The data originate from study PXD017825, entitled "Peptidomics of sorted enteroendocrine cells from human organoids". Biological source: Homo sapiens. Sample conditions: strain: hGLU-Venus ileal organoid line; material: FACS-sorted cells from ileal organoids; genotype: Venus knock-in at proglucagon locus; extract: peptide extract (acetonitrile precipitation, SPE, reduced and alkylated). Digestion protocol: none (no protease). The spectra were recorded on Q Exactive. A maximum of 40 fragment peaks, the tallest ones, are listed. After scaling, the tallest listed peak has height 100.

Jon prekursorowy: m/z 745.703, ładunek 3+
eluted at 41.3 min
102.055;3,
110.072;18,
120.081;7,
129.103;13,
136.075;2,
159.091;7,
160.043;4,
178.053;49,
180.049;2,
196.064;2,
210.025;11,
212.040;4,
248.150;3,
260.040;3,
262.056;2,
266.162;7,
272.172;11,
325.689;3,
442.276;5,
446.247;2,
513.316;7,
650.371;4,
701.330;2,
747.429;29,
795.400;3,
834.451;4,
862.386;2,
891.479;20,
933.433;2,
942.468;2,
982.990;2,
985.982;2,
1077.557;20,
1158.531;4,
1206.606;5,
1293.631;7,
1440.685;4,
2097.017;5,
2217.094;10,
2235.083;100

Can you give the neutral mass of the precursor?
Multiplying (m/z − 1.00728) by 3 gives a neutral mass of 2234.087 Da.

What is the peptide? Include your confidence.
HKEDTLAFSEWGSPHAAVPR (confident, 98%)

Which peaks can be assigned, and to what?
| m/z | ion |
|---|---|
| 2235.083 | precursor |
| 747.429 | y7 |
| 1077.557 | y10 |
| 891.479 | y9 |
| 110.072 | imm. H |
| 272.172 | y2 |
| 513.316 | y5 |
| 266.162 | b2 |
| 120.081 | imm. F |
| 159.091 | imm. W |
| 1293.631 | y12 |
| 442.276 | y4 |
| 1206.606 | y11 |
| 650.371 | y6 |
| 1440.685 | y13 |
| 834.451 | y8 |
| 1158.531 | b10 |
| 248.150 | b2-H2O |
| 325.689 | y6++ |
| 795.400 | b7 |
| 102.055 | imm. E |
| 942.468 | b8 |
| 446.247 | y9++ |
| 701.330 | b12++ |

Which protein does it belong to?
Pancreatic polypeptide prohormone (PPY, P01298), residues 69 to 88.

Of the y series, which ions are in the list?
y2, y4, y5, y6, y7, y8, y9, y10, y11, y12 and y13.

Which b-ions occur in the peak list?
b2, b7, b8, b10 and b12.

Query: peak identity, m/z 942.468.
That peak, m/z 942.468, is b8: the first 8 residues (HKEDTLAF), charge 1+.